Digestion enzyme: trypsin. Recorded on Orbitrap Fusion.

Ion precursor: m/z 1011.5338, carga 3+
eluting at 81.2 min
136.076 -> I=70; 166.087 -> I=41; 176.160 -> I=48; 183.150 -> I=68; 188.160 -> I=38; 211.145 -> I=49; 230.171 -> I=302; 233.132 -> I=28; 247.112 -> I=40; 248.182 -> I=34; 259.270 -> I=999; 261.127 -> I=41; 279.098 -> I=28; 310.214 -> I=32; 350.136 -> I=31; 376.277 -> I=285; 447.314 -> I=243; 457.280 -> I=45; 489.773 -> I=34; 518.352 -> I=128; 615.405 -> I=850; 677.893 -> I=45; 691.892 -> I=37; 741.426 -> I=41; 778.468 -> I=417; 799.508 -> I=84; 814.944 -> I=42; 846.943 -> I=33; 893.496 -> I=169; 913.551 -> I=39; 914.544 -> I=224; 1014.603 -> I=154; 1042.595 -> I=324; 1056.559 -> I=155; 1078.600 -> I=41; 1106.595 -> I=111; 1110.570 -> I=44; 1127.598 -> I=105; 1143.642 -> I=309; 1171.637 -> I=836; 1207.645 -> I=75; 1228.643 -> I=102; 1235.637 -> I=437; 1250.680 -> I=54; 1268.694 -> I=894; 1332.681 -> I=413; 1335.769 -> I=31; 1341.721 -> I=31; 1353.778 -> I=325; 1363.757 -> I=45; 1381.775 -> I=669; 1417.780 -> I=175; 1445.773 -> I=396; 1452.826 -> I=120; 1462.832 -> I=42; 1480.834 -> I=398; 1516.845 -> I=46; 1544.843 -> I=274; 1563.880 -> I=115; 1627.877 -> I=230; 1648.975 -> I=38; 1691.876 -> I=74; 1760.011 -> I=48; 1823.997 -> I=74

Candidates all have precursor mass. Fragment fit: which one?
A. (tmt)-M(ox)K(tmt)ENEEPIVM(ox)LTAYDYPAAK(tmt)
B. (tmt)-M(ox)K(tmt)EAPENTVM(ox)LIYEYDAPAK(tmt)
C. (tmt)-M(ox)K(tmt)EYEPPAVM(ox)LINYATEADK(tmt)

The answer is (tmt)-M(ox)K(tmt)ENEEPIVM(ox)LTAYDYPAAK(tmt), option A. Matches (b and y ions) = 16 for A, 4 for B and 1 for C.

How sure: almost certain, 99%
Fragment assignments:
y1 +K(tmt)	376.277
y2 +A	447.314
y3 +A	518.352
y4 +P	615.405
y5 +Y	778.468
y6 +D	893.496
y7 +Y	1056.559
y8 +A	1127.598
y9 +T	1228.643
y10 +L	1341.721
b5	1106.595
b6 +E	1235.637
b7 +P	1332.681
b8 +I	1445.773
b9 +V	1544.843
b10 +M(ox)	1691.876
y8-NH3	1110.570
b3-CH4SO	799.508
b4-CH4SO	913.551
b5-CH4SO	1042.595
b6-CH4SO	1171.637
b7-CH4SO	1268.694
b8-CH4SO	1381.775
b10-CH4SO	1627.877
a5	1078.600
a6	1207.645
a8	1417.780
a9	1516.845
internal PIV	310.214
internal AYD	350.136
Y immonium	136.076
whole tag	230.171